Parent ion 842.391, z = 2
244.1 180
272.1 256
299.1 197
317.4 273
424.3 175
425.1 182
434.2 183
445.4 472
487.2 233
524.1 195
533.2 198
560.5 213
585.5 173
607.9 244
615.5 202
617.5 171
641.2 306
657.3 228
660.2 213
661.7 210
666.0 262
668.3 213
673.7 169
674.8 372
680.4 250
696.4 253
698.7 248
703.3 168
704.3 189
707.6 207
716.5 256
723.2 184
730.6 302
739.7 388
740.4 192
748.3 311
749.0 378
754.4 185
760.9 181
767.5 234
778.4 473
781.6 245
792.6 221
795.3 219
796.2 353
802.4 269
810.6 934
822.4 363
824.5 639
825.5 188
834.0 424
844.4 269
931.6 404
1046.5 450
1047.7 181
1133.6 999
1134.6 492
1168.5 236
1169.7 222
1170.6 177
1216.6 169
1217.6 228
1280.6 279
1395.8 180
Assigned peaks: {"y3": 317.4, "y4": 445.4, "y5": 560.5, "y8": 931.6, "y9": 1046.5, "y9 2+": 524.1, "y10": 1133.6, "y11": 1280.6, "y11 2+": 641.2, "y13 2+": 748.3, "b3-H2O": 272.1, "b5-H2O": 533.2, "y9 iso1": 1047.7, "y10 iso1": 1134.6}
Candidate: STTNM[Oxidation]SDEEIDKAVK 99%
Formula: C67H114N18O30S | Calculated mass: 1682.7669 Da | Matched intensity: 28% | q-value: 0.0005 | Neutral mass: 1682.767 Da | Residues the ladder does not order: S1-T2, T3-N4, E8-I10, A13-K15

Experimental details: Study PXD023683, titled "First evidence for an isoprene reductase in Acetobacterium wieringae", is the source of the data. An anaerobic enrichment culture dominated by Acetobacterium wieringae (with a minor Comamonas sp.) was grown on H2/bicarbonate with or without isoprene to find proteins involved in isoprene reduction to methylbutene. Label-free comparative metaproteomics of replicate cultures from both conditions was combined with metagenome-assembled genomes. Experimental condition: organism: enrichment culture (Acetobacterium wieringae and Comamonas sp.); material: cells; medium: H2/bicarbonate minimal medium; treatment: no isoprene; time: 10 days. Protease used: trypsin. Spectra from Orbitrap Fusion Lumos, fragmentation method HCD. The fragment scans are low resolution (about ±0.5 m/z).